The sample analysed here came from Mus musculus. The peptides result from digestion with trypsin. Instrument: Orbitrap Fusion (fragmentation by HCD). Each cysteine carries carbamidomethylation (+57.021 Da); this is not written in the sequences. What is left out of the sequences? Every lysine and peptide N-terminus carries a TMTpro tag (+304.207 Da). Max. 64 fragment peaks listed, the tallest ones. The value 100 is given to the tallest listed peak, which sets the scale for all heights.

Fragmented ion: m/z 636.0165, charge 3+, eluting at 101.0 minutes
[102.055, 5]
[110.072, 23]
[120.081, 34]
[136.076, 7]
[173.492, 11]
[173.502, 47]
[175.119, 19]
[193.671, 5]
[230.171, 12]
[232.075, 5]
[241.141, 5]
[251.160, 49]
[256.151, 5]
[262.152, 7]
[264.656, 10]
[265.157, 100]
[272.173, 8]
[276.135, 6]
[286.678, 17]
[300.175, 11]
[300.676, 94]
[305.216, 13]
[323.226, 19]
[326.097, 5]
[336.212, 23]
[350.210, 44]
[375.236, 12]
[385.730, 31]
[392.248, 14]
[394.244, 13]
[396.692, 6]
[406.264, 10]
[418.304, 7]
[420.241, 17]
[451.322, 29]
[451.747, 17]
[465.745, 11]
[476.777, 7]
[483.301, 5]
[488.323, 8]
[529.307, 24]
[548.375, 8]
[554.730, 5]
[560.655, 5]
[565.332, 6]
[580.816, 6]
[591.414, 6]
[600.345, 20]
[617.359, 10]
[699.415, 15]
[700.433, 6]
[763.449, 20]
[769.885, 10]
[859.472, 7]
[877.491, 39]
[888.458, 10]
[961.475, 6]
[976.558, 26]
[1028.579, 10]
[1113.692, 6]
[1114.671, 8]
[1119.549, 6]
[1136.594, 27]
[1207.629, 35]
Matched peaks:
- 175.12: y1
- 262.15: y2
- 375.24: y3
- 488.32: y4
- 763.45: y6
- 877.49: y7
- 976.56: y8
- 1136.59: y9
- 1207.63: y10
- 392.25: b1
- 529.31: b2
- 265.16: b2++
- 600.35: b3
- 300.68: b3++
- 699.42: b4
- 350.21: b4++
- 385.73: b5++
- 465.75: b6++
- 256.15: b2-H2O++
- 232.08: internal-AC
- 276.14: internal-QF
- 110.07: Imm-H
- 120.08: Imm-F
- 305.22: intact tag
Peptide: SHAVACVNQFIISR
Confidence: very high
Modifications: only the fixed ones; Molecular formula: C77[13C]7H137N23[15N]2O23S; Calculated monoisotopic mass: 1905.0215 Da; Explained intensity: 58%; Bond coverage: 12 of 13; Source protein: Transportin-1 (Tnpo1, Q8BFY9); Taxon: Mus musculus; Observed mass: 1905.028 Da